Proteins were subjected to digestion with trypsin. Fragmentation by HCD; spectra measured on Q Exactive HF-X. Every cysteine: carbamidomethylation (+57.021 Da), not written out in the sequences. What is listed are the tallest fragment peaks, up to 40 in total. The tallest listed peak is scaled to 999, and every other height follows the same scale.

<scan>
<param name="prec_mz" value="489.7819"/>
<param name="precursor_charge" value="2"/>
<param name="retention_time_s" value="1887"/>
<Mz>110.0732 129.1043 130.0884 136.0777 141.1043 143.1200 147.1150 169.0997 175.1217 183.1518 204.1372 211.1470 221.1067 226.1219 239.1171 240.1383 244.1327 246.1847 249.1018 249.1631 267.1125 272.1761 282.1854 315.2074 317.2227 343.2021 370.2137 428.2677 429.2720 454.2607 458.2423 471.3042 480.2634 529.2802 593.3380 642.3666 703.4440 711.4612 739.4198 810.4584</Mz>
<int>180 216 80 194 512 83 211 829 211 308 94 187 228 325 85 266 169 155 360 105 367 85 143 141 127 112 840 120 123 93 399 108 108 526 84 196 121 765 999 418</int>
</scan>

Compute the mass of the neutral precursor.
That works out to 977.549 Da: (m/z − 1.00728) × 2.

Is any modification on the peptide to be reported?
No.

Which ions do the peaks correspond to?
739.4198 y7, 370.2137 y7(2+), 169.0997 b2, 529.2802 y5, 141.1043 a2, 810.4584 y8, 458.2423 y4, 226.1219 internal APG, 183.1518 internal PI-CO, 240.1383 b3, 175.1217 y1, 642.3666 y6, 211.1470 internal PI, 282.1854 internal API, 454.2607 y9(2+)

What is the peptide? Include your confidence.
APAPIAPGER
Est. probability: 99%